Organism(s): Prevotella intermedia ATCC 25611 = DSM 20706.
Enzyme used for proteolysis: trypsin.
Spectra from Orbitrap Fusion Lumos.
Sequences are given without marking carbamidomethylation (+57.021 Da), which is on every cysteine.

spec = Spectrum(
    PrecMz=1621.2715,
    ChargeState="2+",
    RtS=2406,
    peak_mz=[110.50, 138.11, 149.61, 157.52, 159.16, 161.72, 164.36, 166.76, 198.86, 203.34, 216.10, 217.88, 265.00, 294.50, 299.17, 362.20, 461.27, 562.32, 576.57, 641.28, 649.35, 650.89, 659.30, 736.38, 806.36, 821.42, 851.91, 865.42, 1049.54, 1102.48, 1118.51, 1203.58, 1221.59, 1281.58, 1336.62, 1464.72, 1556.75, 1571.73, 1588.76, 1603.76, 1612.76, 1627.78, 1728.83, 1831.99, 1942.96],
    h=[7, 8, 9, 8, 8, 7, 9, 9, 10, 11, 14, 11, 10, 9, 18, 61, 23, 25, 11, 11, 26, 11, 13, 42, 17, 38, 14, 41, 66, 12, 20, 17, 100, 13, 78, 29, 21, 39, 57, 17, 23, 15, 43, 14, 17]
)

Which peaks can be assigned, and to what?
362.20 is y3, 461.27 is y4, 562.32 is y5, 649.35 is y6, 736.38 is y7, 865.42 is y8, 1049.54 is y10, 1221.59 is y12, 1336.62 is y13, 1464.72 is y14, 1627.78 is y15, 1728.83 is y16, 1942.96 is y18, 299.17 is b3, 659.30 is b7, 806.36 is b8, 1203.58 is y12-H2O, 641.28 is b7-H2O, 1118.51 is b11-H2O, 1281.58 is b12-H2O, 1612.76 is parent-NH3++, 216.10 is internal QS

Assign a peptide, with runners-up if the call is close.
AVQSESGFQTTYTLTYKN(+0.98)GDAIESSTVSQK
Confidence: 99%